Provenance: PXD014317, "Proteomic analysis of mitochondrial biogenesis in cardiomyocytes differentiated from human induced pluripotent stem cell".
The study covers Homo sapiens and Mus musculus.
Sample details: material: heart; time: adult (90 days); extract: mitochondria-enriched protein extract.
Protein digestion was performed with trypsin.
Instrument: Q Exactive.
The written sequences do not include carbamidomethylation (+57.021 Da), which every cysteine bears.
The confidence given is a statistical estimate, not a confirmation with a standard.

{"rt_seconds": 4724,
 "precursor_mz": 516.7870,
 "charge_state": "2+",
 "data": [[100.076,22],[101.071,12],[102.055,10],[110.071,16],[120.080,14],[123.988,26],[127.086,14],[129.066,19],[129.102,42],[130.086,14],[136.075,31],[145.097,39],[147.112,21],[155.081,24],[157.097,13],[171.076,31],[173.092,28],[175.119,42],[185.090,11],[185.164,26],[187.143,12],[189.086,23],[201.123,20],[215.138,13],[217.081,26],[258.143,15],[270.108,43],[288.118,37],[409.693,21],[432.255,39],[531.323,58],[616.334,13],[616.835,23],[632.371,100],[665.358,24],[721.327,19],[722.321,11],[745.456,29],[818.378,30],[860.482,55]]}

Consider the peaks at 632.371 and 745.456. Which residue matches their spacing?
The gap is 113.085, which matches leucine or isoleucine (L/I), residue mass 113.084.

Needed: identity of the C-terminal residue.
Arginine (R)

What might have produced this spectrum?
ATN(deam)LTVSAVR, 99%

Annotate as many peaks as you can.
175.119 (y_1), 432.255 (y_4), 531.323 (y_5), 632.371 (y_6), 745.456 (y_7), 860.482 (y_8), 173.092 (b_2), 288.118 (b_3), 155.081 (b_2-H2O), 270.108 (b_3-H2O), 145.097 (a_2), 187.143 (internal LT-CO), 189.086 (internal TN(deam)-CO), 201.123 (internal TV), 215.138 (internal LT), 217.081 (internal TN(deam)), 258.143 (internal VSA)

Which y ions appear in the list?
y1, y4, y5, y6, y7 and y8.

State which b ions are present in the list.
b2 and b3.